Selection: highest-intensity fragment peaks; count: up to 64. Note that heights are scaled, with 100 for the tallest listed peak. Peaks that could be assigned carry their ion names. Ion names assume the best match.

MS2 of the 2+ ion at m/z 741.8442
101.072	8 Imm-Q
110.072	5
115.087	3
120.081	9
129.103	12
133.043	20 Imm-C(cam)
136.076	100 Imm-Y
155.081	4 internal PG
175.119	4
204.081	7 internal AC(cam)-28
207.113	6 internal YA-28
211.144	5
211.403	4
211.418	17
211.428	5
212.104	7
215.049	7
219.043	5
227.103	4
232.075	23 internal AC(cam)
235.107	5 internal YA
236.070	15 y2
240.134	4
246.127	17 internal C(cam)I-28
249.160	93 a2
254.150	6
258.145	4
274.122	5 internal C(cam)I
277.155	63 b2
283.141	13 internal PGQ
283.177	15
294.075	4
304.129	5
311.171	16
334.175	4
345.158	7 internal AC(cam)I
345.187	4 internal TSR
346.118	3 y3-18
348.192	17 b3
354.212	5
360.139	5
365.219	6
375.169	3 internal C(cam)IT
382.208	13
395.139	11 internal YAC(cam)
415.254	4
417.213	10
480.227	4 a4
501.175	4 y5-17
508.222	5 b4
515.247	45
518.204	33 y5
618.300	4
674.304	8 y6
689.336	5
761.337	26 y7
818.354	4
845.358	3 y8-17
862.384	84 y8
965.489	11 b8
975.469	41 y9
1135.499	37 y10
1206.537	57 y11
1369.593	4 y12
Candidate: LYAC(cam)ITSRPGQC(cam)G (confidence 50%) or LYAC(cam)LTSRPGQC(cam)G (confidence 50%)
I/L variants: identical fragment masses.
Neutral mass: 1481.674 Da

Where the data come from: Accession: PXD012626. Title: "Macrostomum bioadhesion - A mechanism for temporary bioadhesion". Source organism: Macrostomum lignano. Recorded for this sample: strain: DV1. The digesting enzyme was trypsin. Fragmentation: HCD; instrument: Q Exactive.